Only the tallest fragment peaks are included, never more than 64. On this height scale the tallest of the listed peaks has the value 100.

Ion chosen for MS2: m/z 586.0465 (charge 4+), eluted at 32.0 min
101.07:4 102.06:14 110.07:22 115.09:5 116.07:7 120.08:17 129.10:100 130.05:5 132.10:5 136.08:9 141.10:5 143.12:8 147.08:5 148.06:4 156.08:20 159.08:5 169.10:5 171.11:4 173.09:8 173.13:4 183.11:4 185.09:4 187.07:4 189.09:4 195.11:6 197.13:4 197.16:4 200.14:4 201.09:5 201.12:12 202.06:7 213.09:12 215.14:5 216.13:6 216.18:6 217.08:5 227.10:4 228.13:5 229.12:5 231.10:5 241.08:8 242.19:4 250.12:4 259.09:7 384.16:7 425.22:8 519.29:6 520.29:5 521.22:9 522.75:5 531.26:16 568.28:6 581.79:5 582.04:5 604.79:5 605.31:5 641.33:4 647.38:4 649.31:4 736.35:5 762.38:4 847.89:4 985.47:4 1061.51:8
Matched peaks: 156.08 y1 | 384.16 y3 | 521.22 y4 | 649.31 y5 | 736.35 y6 | 425.22 y7^2+ | 1061.51 y9 | 531.26 y9^2+ | 604.79 y10^2+ | 847.89 y14^2+ | 242.19 b2 | 519.29 b4 | 522.75 y9-NH3^2+ | 581.79 prec-NH3^4+ | 102.06 immonium E | 110.07 immonium H | 120.08 immonium F | 136.08 immonium Y | 582.04 prec-NH3^4+ M+1
Candidate: KLNYKVEEEFPDLSKHNNH, 99%
Source protein: creatine kinase (C7ASM1)
Protein positions: 11-29
Order not shown by the fragments: K1-L2, N3-Y4, V6-E9, P11-D12

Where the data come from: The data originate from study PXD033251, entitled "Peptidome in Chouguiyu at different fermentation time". The sample was prepared from Siniperca chuatsi. The peptides were analyzed without enzymatic digestion. Setup: Q Exactive HF, HCD.